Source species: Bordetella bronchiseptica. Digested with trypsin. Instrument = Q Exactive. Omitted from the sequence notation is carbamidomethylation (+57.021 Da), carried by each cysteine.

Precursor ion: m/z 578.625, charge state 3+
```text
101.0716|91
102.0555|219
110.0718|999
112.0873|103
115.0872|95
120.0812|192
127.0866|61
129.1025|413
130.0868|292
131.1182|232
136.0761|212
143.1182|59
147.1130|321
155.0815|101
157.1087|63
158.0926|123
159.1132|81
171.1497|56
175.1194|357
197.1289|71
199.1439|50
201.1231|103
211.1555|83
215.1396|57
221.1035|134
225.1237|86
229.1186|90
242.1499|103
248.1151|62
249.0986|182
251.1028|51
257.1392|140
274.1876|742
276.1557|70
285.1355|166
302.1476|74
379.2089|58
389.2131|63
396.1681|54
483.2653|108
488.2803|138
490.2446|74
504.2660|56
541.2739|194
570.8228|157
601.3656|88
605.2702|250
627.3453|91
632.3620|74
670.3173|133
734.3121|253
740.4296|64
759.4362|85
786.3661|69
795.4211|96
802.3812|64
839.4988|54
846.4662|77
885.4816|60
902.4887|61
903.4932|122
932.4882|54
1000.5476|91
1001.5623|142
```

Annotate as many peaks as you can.
102.0555 imm. E, 112.0873 imm. R-NH3, 157.1087 y1-H2O, 158.0926 y1-NH3, 175.1194 y1, 274.1876 y2, 389.2131 y3, 488.2803 y4, 490.2446 b4, 541.2739 b5-CH4SO, 601.3656 y5, 605.2702 b5, 670.3173 b6-CH4SO, 734.3121 b6, 759.4362 y7, 846.4662 y8, 885.4816 y9-H2O, 903.4932 y9, 1000.5476 y10

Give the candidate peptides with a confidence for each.
1) RVSM(+15.99)DEPGSGTLVDVR 90%
Likely interfering peptide: IQHFFEHYKDLEK, 3+, precursor 578.63. Ions: 147.1130 y1, 242.1499 b2, 276.1557 y2, 379.2089 b3, 504.2660 y4, 632.3620 y5, 795.4211 y6, 932.4882 y7